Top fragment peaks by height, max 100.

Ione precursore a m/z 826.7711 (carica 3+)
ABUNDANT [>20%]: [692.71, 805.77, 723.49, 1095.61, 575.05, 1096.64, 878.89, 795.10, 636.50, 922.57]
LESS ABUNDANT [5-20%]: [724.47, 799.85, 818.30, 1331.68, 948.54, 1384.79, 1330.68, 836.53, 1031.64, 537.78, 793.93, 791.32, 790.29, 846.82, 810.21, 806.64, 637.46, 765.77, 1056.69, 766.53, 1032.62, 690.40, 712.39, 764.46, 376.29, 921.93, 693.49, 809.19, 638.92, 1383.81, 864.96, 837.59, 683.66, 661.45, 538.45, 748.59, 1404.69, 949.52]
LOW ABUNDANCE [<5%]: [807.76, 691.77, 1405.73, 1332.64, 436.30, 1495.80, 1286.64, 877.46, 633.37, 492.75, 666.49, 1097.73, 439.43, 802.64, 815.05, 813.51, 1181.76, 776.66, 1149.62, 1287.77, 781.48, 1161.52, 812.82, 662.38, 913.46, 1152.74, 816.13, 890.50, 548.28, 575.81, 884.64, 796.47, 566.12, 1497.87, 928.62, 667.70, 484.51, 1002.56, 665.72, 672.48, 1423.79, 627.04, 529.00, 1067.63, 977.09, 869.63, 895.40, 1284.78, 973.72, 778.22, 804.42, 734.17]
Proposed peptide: [+229.1629]-QAM[+15.9949]GMLAFPPDTHISPYK[+229.1629]
Assignment confidence: 90%
Alternative assignments: [+229.1629]-QAMGM[+15.9949]LAFPPDTHISPYK[+229.1629] (10%)
The peaks do not settle the modification site.
Formula: C107[13C]8H178N24[15N]2O30S2; Monoisotopic mass: 2477.2853 Da; Explained intensity: 41%; Bonds covered: 10 of 17; Residues the ladder does not order: Q1-G4, P9-D11, T12-H13, P16-Y17
Assigned peaks for the leading candidate: y1 at 376.29, y7++ at 537.78, b4 at 633.37, y3 at 636.50, y3 iso1 at 637.46, y10++ at 692.71, y4 at 723.49, y4 iso1 at 724.47, b5 at 764.46, y5 at 836.53, y5 iso1 at 837.59, b6 at 877.46, b14++ at 878.89, b7 at 948.54, b7 iso1 at 949.52, y7-H2O at 1056.69, b8 at 1095.61, b8 iso1 at 1096.64, y10 at 1383.81, b11 at 1404.69, b11 iso1 at 1405.73

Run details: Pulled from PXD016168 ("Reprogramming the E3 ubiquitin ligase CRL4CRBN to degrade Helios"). Organism(s): Homo sapiens. Sample details: run type: fraction series; strain: Jurkat; material: cells; health: T-cell acute lymphoblastic leukemia cell line; time: 4 hours; tmt channels: vehicle (DMSO) x3, ALV1 1 µM, ALV2 1 µM; fraction: 24. The digesting enzyme was trypsin. Spectra were acquired by CID fragmentation; the instrument was Orbitrap Fusion Lumos. Fragment tolerance: 0.5 m/z.